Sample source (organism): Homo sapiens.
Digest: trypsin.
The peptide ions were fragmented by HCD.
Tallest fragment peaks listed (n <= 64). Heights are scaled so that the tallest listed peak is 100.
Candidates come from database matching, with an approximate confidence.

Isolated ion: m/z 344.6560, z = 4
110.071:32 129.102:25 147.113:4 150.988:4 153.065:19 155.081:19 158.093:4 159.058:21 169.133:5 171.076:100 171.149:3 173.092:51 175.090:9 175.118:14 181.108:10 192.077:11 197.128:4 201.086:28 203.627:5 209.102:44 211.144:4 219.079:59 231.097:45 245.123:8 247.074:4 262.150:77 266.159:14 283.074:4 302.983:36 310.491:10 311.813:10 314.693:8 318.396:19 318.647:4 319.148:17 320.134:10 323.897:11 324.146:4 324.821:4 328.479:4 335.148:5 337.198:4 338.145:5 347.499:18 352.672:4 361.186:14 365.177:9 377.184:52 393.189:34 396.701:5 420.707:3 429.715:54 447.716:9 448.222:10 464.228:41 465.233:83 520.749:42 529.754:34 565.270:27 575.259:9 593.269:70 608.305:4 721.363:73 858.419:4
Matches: {"DMAEAHKEAMSR": "99%"}
Error: -5.2 ppm; Explained intensity: 67%; Cleavages seen: 10 of 11; Neutral mass: 1374.595 Da; Order not fixed by the main ion series: D1-M2
Peak assignments:
175.118 y1
262.150 y2
393.189 y3
464.228 y4
593.269 y5
721.363 y6
361.186 y6(2+)
858.419 y7
429.715 y7(2+)
465.233 y8(2+)
310.491 y8(3+)
529.754 y9(2+)
565.270 y10(2+)
377.184 y10(3+)
247.074 b2
328.479 b9(3+)
158.093 y1-NH3
245.123 y2-NH3
575.259 y5-H2O
352.672 y6-NH3(2+)
420.707 y7-H2O(2+)
520.749 y9-H2O(2+)
219.079 a2
173.092 int(AE-CO)
181.108 int(AH-CO)
201.086 int(AE)
209.102 int(AH)
266.159 int(HK)
320.134 int(EAH-H2O)
337.198 int(AHK)
338.145 int(EAH)
110.071 immonium H